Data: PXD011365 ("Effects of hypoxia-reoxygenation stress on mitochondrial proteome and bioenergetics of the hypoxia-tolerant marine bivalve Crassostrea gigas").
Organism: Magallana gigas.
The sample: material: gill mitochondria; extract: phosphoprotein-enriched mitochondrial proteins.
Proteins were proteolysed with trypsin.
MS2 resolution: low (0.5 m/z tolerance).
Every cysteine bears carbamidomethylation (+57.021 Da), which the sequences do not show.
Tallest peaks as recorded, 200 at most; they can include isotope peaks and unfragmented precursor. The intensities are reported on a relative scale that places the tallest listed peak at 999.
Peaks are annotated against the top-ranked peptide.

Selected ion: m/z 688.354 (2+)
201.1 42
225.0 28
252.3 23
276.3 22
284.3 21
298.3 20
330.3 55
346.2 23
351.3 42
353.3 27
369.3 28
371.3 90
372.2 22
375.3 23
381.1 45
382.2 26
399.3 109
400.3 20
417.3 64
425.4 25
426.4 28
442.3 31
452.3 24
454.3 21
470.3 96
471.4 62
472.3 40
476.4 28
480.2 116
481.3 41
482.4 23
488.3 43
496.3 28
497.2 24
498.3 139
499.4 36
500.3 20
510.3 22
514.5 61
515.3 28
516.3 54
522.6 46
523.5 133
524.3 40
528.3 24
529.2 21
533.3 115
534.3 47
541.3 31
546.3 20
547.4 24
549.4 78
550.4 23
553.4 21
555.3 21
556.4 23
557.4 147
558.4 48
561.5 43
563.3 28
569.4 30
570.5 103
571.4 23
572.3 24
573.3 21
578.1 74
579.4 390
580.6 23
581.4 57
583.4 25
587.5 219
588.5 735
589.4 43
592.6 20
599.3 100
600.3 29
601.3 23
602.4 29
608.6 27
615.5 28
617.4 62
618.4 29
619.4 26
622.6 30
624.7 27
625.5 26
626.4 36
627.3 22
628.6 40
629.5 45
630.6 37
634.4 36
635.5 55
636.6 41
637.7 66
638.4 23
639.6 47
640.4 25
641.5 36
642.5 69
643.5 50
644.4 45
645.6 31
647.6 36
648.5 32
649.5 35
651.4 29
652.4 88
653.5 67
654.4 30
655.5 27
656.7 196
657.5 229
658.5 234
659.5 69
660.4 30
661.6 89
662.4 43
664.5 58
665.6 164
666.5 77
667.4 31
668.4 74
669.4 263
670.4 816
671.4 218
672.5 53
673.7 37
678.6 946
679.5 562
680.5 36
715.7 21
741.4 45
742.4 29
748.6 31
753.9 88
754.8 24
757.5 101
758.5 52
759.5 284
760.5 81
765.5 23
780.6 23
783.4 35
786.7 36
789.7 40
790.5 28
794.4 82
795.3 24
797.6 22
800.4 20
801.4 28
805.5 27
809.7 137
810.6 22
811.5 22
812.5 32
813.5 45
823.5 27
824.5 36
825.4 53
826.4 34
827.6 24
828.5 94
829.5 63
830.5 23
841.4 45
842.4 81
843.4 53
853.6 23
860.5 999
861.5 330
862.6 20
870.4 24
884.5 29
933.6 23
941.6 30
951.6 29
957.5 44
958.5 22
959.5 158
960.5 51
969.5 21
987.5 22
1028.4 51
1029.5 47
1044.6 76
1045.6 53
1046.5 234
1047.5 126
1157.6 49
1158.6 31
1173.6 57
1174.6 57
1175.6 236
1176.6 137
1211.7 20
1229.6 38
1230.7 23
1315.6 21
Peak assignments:
201.1 → b2
371.3 → y3
372.2 → y3 13C
399.3 → b4-H2O
400.3 → b4-H2O 13C
470.3 → y4
488.3 → a5
498.3 → b5-H2O
499.4 → b5-H2O 13C
516.3 → b5
557.4 → y5
558.4 → y5 13C
579.4 → y11-H2O²⁺
588.5 → y11²⁺
599.3 → b6-H2O
600.3 → b6-H2O 13C
617.4 → b6
618.4 → b6 13C
658.5 → y6
659.5 → y6 13C
741.4 → y7-H2O
759.5 → y7
760.5 → y7 13C
801.4 → b8-H2O
842.4 → y8-H2O
860.5 → y8
861.5 → y8 13C
959.5 → y9
960.5 → y9 13C
987.5 → b10-H2O
1046.5 → y10
1047.5 → y10 13C
1157.6 → y11-H2O
1175.6 → y11
1176.6 → y11 13C
1211.7 → b12-H2O
1229.6 → b12
1230.7 → b12 13C
Best candidate: TVESVTTTSVSHK
Assignment confidence: very strong
Mods: none; Chemical formula: C57H98N16O23; Share of listed intensity explained: 36%; Protein's organism: Magallana gigas; Observed mass: 1374.693 Da